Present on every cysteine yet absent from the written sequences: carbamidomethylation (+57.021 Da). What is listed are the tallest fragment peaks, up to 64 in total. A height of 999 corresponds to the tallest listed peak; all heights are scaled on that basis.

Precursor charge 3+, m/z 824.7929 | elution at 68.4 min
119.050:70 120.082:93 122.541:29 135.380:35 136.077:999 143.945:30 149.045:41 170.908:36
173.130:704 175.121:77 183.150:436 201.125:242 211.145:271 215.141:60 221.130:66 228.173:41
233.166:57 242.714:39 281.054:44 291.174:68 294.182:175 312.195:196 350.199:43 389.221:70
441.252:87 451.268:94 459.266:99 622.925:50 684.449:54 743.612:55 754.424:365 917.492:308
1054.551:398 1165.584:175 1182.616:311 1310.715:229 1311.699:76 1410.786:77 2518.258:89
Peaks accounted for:
* 175.12 = y1
* 451.27 = y3
* 754.42 = y6
* 917.49 = y7
* 1054.55 = y8
* 1182.62 = y9
* 1310.72 = y10
* 201.13 = b2
* 1165.58 = y9-17
* 173.13 = a2
* 183.15 = internal PL-28
* 211.15 = internal PL
* 215.14 = internal LT
* 228.17 = internal VK
* 294.18 = internal PLT-18
* 312.20 = internal PLT
* 389.22 = internal FIQ
* 459.27 = internal PLTF
* 120.08 = imm F
* 136.08 = imm Y
Peptide: SLYPLTFIQVKQHYGFVLYR
Conf.: fairly confident
Chemical formula: C121H178N28O28 | Monoisotopic mass: 2471.3365 Da | Matched intensity: 84% | Protein match: Beta-galactosidase (GLB1, P16278) | Protein positions: 400-419 | Protein's organism: Homo sapiens | Order not fixed by the main ion series: S1-L2, Y3-V10, G15-V17, L18-Y19

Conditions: Taxon: Homo sapiens. Peptides were generated by digestion with trypsin. Fragmentation mode: HCD.